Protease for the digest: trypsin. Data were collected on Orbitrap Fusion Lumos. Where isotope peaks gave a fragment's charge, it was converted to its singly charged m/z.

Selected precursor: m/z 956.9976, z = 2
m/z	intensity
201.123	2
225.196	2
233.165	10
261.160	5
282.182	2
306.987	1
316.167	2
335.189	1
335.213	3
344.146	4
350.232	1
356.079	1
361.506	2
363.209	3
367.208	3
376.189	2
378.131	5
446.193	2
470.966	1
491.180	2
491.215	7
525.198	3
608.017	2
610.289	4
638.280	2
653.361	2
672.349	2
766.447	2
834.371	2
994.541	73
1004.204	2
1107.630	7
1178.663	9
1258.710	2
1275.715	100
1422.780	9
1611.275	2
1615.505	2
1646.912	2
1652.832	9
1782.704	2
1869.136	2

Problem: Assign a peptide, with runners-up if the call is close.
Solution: FLDDFPAIPMILTYTR 0.99

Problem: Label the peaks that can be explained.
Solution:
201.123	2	?
225.196	2	?
233.165	10	a2
261.160	5	b2
282.182	2	int. PAI
306.987	1	?
316.167	2	int. FPA
335.189	1	?
335.213	3	?
344.146	4	int. LDD
350.232	1	?
356.079	1	?
361.506	2	?
363.209	3	?
367.208	3	?
376.189	2	b3
378.131	5	int. DDF
446.193	2	?
470.966	1	?
491.180	2	?
491.215	7	b4
525.198	3	?
608.017	2	?
610.289	4	a5
638.280	2	b5
653.361	2	y5
672.349	2	?
766.447	2	y6
834.371	2	?
994.541	73	y8
1004.204	2	?
1107.630	7	y9
1178.663	9	y10
1258.710	2	?
1275.715	100	y11
1422.780	9	y12
1611.275	2	?
1615.505	2	?
1646.912	2	?
1652.832	9	y14
1782.704	2	?
1869.136	2	?

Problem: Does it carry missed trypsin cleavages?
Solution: The peptide contains none.